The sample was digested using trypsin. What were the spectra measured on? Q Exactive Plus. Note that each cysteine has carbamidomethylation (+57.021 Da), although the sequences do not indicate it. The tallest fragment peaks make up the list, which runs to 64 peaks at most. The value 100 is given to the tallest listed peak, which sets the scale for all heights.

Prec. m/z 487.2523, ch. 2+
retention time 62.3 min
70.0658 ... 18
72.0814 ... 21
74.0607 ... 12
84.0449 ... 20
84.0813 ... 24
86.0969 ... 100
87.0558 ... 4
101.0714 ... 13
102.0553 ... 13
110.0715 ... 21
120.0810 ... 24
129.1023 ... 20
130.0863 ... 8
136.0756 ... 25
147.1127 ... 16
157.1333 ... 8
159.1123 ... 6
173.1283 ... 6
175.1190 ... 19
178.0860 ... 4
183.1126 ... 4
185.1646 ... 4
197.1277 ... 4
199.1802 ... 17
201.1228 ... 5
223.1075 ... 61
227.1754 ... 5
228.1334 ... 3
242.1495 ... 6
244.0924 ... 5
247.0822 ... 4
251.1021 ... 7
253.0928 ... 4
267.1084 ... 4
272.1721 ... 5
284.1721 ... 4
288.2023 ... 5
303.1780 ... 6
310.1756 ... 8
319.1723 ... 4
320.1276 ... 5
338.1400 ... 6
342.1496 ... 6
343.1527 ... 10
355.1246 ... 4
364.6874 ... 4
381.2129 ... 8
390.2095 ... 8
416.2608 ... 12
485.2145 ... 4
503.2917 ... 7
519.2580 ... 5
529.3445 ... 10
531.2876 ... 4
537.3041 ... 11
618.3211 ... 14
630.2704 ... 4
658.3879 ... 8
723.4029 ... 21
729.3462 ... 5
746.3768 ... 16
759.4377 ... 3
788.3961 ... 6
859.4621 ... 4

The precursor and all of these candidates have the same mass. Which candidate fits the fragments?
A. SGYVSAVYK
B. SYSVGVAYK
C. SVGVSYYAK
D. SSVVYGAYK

SYSVGVAYK, option B. b and y ions matched: 2 for A, 6 for B, 2 for C and 3 for D.

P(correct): 99%
What each peak is:
imm. V 72.0814
imm. K-NH3 84.0813
y1-H2O 129.1023
y1-NH3 130.0863
imm. Y 136.0756
y1 147.1127
a2 223.1075
GVA internal 228.1334
b2 251.1021
y2 310.1756
b3-H2O 320.1276
y3 381.2129
y5 537.3041
y7 723.4029